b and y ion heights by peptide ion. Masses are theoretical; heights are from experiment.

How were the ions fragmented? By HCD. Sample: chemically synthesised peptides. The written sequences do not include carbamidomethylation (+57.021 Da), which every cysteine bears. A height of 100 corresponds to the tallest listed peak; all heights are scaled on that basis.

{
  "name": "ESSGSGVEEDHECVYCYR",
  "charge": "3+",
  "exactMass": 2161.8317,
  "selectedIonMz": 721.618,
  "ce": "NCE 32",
  "ions": [[175.119, 16, "y1"], [217.082, 15, "b2"], [338.182, 9, "y2"], [498.213, 25, "y3"], [593.742, 37, "y8 2+"], [651.255, 25, "y9 2+"], [661.276, 43, "y4"], [715.777, 23, "y10 2+"], [760.345, 15, "y5"], [780.298, 87, "y11 2+"], [829.832, 34, "y12 2+"], [858.343, 100, "y13 2+"], [901.859, 50, "y14 2+"], [920.375, 49, "y6"], [930.370, 38, "y15 2+"], [973.886, 43, "y16 2+"], [1017.402, 7, "y17 2+"], [1049.418, 42, "y7"], [1186.477, 20, "y8"], [1301.504, 14, "y9"], [1430.546, 9, "y10"], [1559.589, 6, "y11"]]
}

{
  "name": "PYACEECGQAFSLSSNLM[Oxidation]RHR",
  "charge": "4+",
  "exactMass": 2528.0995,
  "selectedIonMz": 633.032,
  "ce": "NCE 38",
  "ions": [[175.119, 100, "y1"], [261.123, 51, "b2"], [312.178, 30, "y2"], [332.160, 66, "b3"], [421.724, 2, "y6 2+"], [492.191, 68, "b4"], [508.756, 31, "y8 2+"], [565.298, 34, "y9 2+"], [608.814, 90, "y10 2+"], [615.314, 8, "y4"], [621.234, 55, "b5"], [682.349, 76, "y11 2+"], [717.867, 58, "y12 2+"], [750.276, 45, "b6"], [781.896, 8, "y13 2+"], [810.407, 15, "y14 2+"], [890.422, 5, "y15 2+"], [910.307, 16, "b7"], [967.328, 4, "b8"], [1095.387, 4, "b9"]]
}

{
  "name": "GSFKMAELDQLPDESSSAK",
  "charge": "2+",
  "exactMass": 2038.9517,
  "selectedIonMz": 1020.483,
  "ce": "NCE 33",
  "ions": [[147.113, 4, "y1"], [218.150, 6, "y2"], [292.129, 1, "b3"], [305.182, 7, "y3"], [392.214, 8, "y4"], [420.224, 7, "b4"], [479.246, 18, "y5"], [551.265, 26, "b5"], [608.289, 20, "y6"], [622.302, 16, "b6"], [723.316, 6, "y7"], [751.344, 12, "b7"], [820.368, 100, "y8"], [864.428, 10, "b8"], [874.922, 9, "y16 2+"], [933.452, 21, "y9"], [948.456, 3, "y17 2+"], [979.455, 9, "b9"], [1061.511, 14, "y10"], [1107.514, 6, "b10"], [1176.538, 24, "y11"], [1220.598, 11, "b11"], [1289.622, 17, "y12"], [1418.665, 14, "y13"], [1432.678, 1, "b13"], [1489.702, 15, "y14"], [1620.742, 9, "y15"]]
}

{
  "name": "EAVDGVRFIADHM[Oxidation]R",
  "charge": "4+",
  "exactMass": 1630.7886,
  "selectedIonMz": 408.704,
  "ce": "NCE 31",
  "ions": [[175.119, 24, "y1"], [201.087, 5, "b2"], [230.110, 30, "y3 2+"], [287.624, 8, "y4 2+"], [322.154, 14, "y2"], [323.142, 11, "y5 2+"], [354.515, 2, "y8 3+"], [364.190, 2, "b7 2+"], [379.684, 3, "y6 2+"], [387.538, 2, "y9 3+"], [406.545, 67, "y10 3+"], [437.725, 2, "b8 2+"], [444.887, 100, "y11 3+"], [453.219, 3, "y7 2+"], [459.213, 36, "y3"], [477.910, 9, "y12 3+"], [531.269, 8, "y8 2+"], [574.240, 24, "y4"], [580.803, 6, "y9 2+"], [587.299, 1, "b11 2+"], [609.314, 42, "y10 2+"], [645.277, 29, "y5"], [666.828, 64, "y11 2+"], [716.362, 1, "y12 2+"], [874.442, 34, "b8"]]
}

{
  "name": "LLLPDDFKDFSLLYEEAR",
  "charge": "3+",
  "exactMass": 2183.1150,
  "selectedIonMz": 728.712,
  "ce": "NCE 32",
  "ions": [[175.119, 10, "y1"], [227.175, 100, "b2"], [246.156, 9, "y2"], [334.156, 2, "y5 2+"], [340.259, 7, "b3"], [375.199, 11, "y3"], [390.698, 1, "y6 2+"], [504.241, 20, "y4"], [667.305, 49, "y5"], [685.851, 4, "y11 2+"], [759.385, 9, "y12 2+"], [780.389, 25, "y6"], [816.899, 6, "y13 2+"], [874.412, 7, "y14 2+"], [893.473, 10, "y7"], [922.939, 63, "y15 2+"], [979.481, 20, "y16 2+"], [980.505, 26, "y8"], [1036.023, 2, "y17 2+"], [1127.573, 14, "y9"], [1204.625, 1, "b10"], [1242.600, 22, "y10"], [1291.657, 3, "b11"], [1370.695, 7, "y11"], [1517.763, 2, "y12"], [1632.790, 1, "y13"]]
}

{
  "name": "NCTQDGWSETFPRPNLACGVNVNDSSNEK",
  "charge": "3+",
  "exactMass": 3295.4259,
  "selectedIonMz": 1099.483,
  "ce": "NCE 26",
  "ions": [[147.113, 5, "y1"], [275.081, 63, "b2"], [376.129, 13, "b3"], [390.198, 7, "y3"], [477.230, 4, "y4"], [564.262, 16, "y5"], [619.214, 13, "b5"], [676.236, 5, "b6"], [679.289, 5, "y6"], [793.332, 19, "y7"], [859.394, 8, "y16 2+"], [862.315, 5, "b7"], [892.401, 8, "y8"], [985.971, 71, "y18 2+"], [1006.444, 21, "y9"], [1059.505, 34, "y19 2+"], [1110.029, 33, "y20 2+"], [1162.533, 12, "y11"], [1174.550, 27, "y21 2+"], [1218.066, 100, "y22 2+"], [1311.106, 21, "y23 2+"], [1322.564, 8, "y12"], [1339.617, 55, "y24 2+"], [1397.130, 47, "y25 2+"], [1461.160, 23, "y26 2+"], [1511.683, 36, "y27 2+"]]
}

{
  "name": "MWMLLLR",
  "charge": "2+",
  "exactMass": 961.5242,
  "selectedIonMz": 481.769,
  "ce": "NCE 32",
  "ions": [[175.119, 9, "y1"], [288.203, 4, "y2"], [318.127, 25, "b2"], [401.287, 11, "y3"], [416.249, 1, "y6 2+"], [449.168, 3, "b3"], [514.371, 29, "y4"], [562.252, 1, "b4"], [645.412, 100, "y5"], [831.491, 34, "y6"]]
}

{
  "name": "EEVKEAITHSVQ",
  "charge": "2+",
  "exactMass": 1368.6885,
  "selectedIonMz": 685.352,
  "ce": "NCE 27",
  "ions": [[147.076, 69, "y1"], [246.145, 31, "y2"], [259.092, 48, "b2"], [333.177, 16, "y3"], [358.161, 18, "b3"], [470.236, 29, "y4"], [486.256, 6, "b4"], [506.775, 26, "y9 2+"], [519.267, 30, "b9 2+"], [556.309, 70, "y10 2+"], [562.783, 100, "b10 2+"], [571.283, 54, "y5"], [612.317, 78, "b11 2+"], [615.298, 15, "b5"], [620.830, 12, "y11 2+"], [684.367, 21, "y6"], [686.336, 15, "b6"], [755.405, 29, "y7"], [799.420, 20, "b7"], [884.447, 41, "y8"], [900.467, 12, "b8"], [1012.542, 25, "y9"], [1037.526, 17, "b9"], [1111.611, 8, "y10"], [1124.558, 13, "b10"], [1223.627, 15, "b11"]]
}

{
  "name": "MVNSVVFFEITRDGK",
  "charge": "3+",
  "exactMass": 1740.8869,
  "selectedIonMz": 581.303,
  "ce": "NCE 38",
  "ions": [[147.113, 58, "y1"], [204.134, 19, "y2"], [231.116, 32, "b2"], [319.161, 5, "y3"], [345.159, 8, "b3"], [432.191, 7, "b4"], [475.262, 14, "y4"], [483.256, 12, "y8 2+"], [556.790, 16, "y9 2+"], [576.310, 33, "y5"], [606.325, 11, "y10 2+"], [630.328, 5, "b6"], [689.394, 41, "y6"], [699.375, 6, "y12 2+"], [756.396, 5, "y13 2+"], [818.437, 60, "y7"], [965.505, 76, "y8"], [1112.573, 100, "y9"], [1211.642, 54, "y10"], [1310.710, 6, "y11"]]
}

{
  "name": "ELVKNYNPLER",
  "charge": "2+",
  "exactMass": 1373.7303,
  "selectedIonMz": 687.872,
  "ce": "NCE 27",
  "ions": [[175.119, 17, "y1"], [243.134, 59, "b2"], [304.162, 4, "y2"], [342.202, 15, "b3"], [417.246, 2, "y3"], [470.297, 4, "b4"], [479.753, 1, "b8 2+"], [514.298, 31, "y4"], [517.275, 79, "y8 2+"], [566.809, 62, "y9 2+"], [584.340, 10, "b5"], [623.351, 16, "y10 2+"], [628.341, 27, "y5"], [747.404, 5, "b6"], [791.405, 43, "y6"], [861.446, 6, "b7"], [905.448, 100, "y7"], [958.499, 1, "b8"], [1033.542, 46, "y8"], [1071.583, 1, "b9"], [1132.611, 13, "y9"], [1200.626, 3, "b10"]]
}

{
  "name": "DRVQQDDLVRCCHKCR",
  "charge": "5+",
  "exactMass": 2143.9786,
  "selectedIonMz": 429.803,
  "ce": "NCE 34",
  "ions": [[136.571, 1, "b2 2+"], [175.119, 36, "y1"], [232.126, 2, "y3 2+"], [250.135, 4, "b4 2+"], [272.135, 100, "b2"], [300.655, 13, "y4 2+"], [335.150, 24, "y2"], [359.493, 4, "y7 3+"], [371.204, 41, "b3"], [380.671, 2, "y5 2+"], [392.516, 17, "y8 3+"], [409.214, 7, "b10 3+"], [430.211, 97, "y9 3+"], [460.686, 7, "y6 2+"], [462.558, 3, "b11 3+"], [463.245, 37, "y3"], [468.553, 49, "y10 3+"], [499.262, 38, "b4"], [506.896, 57, "y11 3+"], [538.737, 30, "y7 2+"], [549.582, 2, "y12 3+"], [588.271, 37, "y8 2+"], [600.303, 11, "y4"], [644.813, 17, "y9 2+"], [702.326, 13, "y10 2+"], [759.840, 10, "y11 2+"], [760.334, 8, "y5"], [920.365, 3, "y6"]]
}

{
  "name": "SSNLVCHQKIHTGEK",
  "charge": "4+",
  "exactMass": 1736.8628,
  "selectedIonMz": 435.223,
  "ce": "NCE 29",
  "ions": [[147.113, 29, "y1"], [175.071, 34, "b2"], [286.145, 5, "y5 2+"], [289.114, 5, "b3"], [333.177, 10, "y3"], [359.865, 4, "y9 3+"], [413.208, 21, "y10 3+"], [434.225, 24, "y4"], [446.231, 35, "y11 3+"], [470.764, 5, "y8 2+"], [483.926, 35, "y12 3+"], [501.267, 6, "b5"], [521.940, 21, "y13 3+"], [531.260, 6, "b14 3+"], [539.294, 31, "y9 2+"], [550.951, 15, "y14 3+"], [571.283, 24, "y5"], [619.309, 80, "y10 2+"], [652.830, 4, "b11 2+"], [668.843, 100, "y11 2+"], [684.367, 12, "y6"], [725.385, 26, "y12 2+"], [812.462, 10, "y7"], [940.521, 5, "y8"]]
}